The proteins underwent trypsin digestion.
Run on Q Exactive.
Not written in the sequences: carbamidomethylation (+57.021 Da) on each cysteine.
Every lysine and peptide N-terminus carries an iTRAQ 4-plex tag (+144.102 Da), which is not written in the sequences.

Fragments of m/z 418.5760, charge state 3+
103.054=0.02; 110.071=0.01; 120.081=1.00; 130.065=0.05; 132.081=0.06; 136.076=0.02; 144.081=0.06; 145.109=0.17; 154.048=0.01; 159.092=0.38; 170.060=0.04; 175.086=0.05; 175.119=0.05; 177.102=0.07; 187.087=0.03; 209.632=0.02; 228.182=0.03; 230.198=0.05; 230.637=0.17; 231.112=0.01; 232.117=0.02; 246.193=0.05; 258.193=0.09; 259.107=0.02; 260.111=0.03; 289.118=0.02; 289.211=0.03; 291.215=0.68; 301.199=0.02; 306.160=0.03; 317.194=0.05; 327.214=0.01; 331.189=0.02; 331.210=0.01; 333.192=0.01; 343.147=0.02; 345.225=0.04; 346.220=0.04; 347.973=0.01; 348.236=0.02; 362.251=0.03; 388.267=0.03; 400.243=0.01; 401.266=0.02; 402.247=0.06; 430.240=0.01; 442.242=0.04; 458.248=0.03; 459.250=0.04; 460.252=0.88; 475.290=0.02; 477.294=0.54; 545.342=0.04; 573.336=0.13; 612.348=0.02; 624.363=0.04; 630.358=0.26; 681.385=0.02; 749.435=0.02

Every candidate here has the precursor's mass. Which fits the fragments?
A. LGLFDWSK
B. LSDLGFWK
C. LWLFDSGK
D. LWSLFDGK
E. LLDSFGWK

Candidate B, LSDLGFWK. In terms of matched b and y ions, the counts are 2 for A, 9 for B, 3 for C, 3 for D and 5 for E.

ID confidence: near certain
Explained peaks:
  120.081 F immonium
  145.109 whole tag
  159.092 W immonium
  230.198 a1
  230.637 y2-NH3²⁺
  258.193 b1
  291.215 y1
  327.214 b2-H2O
  345.225 b2
  442.242 b3-H2O
  460.252 b3
  477.294 y2
  545.342 a4
  573.336 b4
  612.348 b5-H2O
  624.363 y3
  630.358 b5
  681.385 y4